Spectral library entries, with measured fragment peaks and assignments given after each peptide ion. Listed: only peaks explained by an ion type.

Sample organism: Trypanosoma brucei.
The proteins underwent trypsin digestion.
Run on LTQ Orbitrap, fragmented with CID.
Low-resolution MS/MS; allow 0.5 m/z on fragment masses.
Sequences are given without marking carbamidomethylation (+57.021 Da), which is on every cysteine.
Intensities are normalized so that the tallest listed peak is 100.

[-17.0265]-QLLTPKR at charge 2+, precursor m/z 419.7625
175.10 6 y1
197.25 2 a2
251.28 9 y4^2+
298.86 9 y5-18^2+
338.25 5 b3
383.25 2 y3-17
400.29 100 y3
401.35 25 y3 13C
410.80 62 precursor-18^2+
439.34 14 b4
440.22 4 b4 13C
501.31 15 y4
502.50 3 y4 13C
Est. probability: 0.99